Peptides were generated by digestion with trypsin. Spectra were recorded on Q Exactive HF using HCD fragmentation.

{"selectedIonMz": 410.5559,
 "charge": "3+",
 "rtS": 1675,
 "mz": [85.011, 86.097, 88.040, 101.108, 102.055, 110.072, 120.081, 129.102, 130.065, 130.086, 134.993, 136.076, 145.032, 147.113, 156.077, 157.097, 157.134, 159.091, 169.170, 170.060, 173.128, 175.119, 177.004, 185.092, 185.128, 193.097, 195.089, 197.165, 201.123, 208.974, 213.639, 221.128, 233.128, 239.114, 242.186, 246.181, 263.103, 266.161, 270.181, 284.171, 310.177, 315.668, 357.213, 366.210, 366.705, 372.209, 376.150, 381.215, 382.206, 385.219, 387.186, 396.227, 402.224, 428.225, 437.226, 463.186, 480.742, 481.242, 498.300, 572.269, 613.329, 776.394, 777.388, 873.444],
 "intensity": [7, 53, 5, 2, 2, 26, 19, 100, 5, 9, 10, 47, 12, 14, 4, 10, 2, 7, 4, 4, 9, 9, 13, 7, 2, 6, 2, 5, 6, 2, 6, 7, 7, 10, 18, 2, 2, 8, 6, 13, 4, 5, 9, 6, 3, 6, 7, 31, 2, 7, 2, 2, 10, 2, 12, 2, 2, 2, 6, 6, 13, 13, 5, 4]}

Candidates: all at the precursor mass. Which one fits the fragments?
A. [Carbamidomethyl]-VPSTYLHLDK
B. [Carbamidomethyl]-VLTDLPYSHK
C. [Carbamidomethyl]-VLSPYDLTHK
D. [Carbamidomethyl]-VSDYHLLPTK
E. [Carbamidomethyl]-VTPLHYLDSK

C fits best.

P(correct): 85%
Fragment assignments: 86.097 = immonium L/I, 88.040 = immonium D, 101.108 = immonium K, 110.072 = immonium H, 129.102 = a1, 130.086 = y1-NH3, 136.076 = immonium Y, 147.113 = y1, 157.097 = b1, 173.128 = int LS-CO, 185.092 = int SP, 201.123 = int LS, 239.114 = int TH, 242.186 = a2, 266.161 = y2-H2O, 270.181 = b2, 284.171 = y2, 357.213 = b3, 376.150 = int PYD, 385.219 = y3, 428.225 = y7-H2O++, 437.226 = y7++, 480.742 = y8++, 481.242 = y8++ isotope, 498.300 = y4, 613.329 = y5, 776.394 = y6, 873.444 = y7